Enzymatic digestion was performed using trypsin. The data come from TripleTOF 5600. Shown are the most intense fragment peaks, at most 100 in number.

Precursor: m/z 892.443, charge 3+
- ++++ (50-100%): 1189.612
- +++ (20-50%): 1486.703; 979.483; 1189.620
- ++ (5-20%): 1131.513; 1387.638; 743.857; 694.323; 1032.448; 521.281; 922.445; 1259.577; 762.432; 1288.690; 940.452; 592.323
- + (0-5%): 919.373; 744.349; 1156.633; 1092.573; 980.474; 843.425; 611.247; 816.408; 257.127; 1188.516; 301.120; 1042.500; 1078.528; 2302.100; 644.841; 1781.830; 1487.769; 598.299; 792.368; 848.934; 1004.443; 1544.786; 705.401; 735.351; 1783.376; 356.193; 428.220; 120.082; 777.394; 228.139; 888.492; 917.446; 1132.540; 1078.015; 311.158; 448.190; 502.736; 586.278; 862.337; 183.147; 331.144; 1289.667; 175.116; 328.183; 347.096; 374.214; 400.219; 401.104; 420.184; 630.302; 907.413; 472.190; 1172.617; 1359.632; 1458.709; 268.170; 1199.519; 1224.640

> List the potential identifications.
DANFYGGHGIVGAQVPLGC[+57.0215]GLAFAQR
Est. probability: 99%

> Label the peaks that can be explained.
1189.61 [y11], 1486.70 [b15], 979.48 [y9], 1131.51 [b11], 1387.64 [b14], 743.86 [b15^2], 694.32 [b14^2], 1032.45 [b10], 521.28 [y4], 922.45 [y8], 1259.58 [b13], 762.43 [y7], 1288.69 [y12], 592.32 [y5], 919.37 [b9], 1092.57 [y10], 611.25 [b5], 301.12 [b3], 1042.50 [b21^2], 2302.10 [b23], 644.84 [y12^2], 1487.77 [y14], 598.30 [int(PLGC[+57.0215]GL)], 792.37 [b16^2], 848.93 [b17^2], 1544.79 [y15], 705.40 [y6], 735.35 [b15-17^2], 356.19 [int(VGAQ)], 120.08 [imm. F], 1078.02 [b22^2], 448.19 [b4], 862.34 [b8], 331.14 [int(LGC[+57.0215])], 175.12 [y1], 374.21 [y3], 420.18 [a4], 630.30 [b13^2], 1359.63 [a14], 1458.71 [a15]

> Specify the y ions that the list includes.
y1, y3, y4, y5, y6, y7, y8, y9, y10, y11, y12, y14 and y15.

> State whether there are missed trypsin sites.
None.